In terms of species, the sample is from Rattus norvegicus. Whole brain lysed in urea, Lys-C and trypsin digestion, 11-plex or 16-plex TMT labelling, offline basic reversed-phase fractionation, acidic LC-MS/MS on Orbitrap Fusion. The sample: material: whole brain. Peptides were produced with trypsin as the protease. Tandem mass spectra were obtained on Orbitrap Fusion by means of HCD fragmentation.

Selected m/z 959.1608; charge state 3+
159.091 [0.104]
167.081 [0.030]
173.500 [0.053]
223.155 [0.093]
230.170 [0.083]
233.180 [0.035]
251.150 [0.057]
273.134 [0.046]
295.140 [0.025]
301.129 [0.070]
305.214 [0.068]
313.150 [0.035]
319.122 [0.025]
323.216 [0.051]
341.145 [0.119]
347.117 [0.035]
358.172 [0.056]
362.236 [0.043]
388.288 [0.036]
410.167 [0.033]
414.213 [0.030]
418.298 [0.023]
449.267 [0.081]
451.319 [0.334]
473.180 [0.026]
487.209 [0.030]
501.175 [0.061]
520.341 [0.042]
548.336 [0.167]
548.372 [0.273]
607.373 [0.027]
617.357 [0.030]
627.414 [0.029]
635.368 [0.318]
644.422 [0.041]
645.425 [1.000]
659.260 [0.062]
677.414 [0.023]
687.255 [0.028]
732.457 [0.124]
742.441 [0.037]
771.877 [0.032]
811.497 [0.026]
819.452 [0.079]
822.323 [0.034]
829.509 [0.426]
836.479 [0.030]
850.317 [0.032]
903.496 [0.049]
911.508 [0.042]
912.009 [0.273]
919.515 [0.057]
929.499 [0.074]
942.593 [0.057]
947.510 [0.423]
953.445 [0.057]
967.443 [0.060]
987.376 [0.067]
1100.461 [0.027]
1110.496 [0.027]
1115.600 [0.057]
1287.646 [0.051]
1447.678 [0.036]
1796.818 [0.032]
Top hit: [TMTpro]-GSVSPSQPAGDC[Carbamidomethyl]WYHIPSPPK[TMTpro]
Match probability: 0.99
Modified residues: a TMTpro tag on the N-terminus, carbamidomethylation on C12 and a TMTpro tag on K21 | Elemental formula: C117[13C]14H197N29[15N]4O37S | Monoisotopic mass: 2874.4620 Da | Share of listed intensity explained: 80% | Bonds covered: 16 of 20 | Taxon: Rattus norvegicus | Measured neutral mass: 2874.461 Da | Order not shown by the fragments: P5-S6, P8-A9, G10-D11, W13-Y14
Identified fragments:
| m/z | ion |
|---|---|
| 159.091 | imm. W |
| 223.155 | internal-HI-CO |
| 251.150 | internal-HI |
| 273.134 | internal-YH-CO |
| 295.140 | internal-PSQ-H2O |
| 301.129 | internal-YH |
| 305.214 | tag ion |
| 313.150 | internal-PSQ |
| 319.122 | internal-C[Carbamidomethyl]W-CO |
| 323.216 | y3++ |
| 341.145 | internal-PAGD |
| 347.117 | internal-C[Carbamidomethyl]W |
| 362.236 | b1 |
| 414.213 | internal-YHI |
| 449.267 | b2 |
| 451.319 | y1 |
| 487.209 | internal-WYH |
| 501.175 | internal-PAGDC[Carbamidomethyl] |
| 520.341 | a3 |
| 548.336 | b3 |
| 548.372 | y2 |
| 607.373 | a4 |
| 617.357 | b4-H2O |
| 627.414 | y3-H2O |
| 635.368 | b4 |
| 645.425 | y3 |
| 687.255 | internal-PAGDC[Carbamidomethyl]W |
| 732.457 | y4 |
| 811.497 | y5-H2O |
| 819.452 | b6 |
| 829.509 | y5 |
| 919.515 | a7 |
| 929.499 | b7-H2O |
| 942.593 | y6 |
| 947.510 | b7 |
| 967.443 | b15++ |
| 1115.600 | b9 |
| 1287.646 | b11 |
| 1447.678 | b12 |
| 1796.818 | b14 |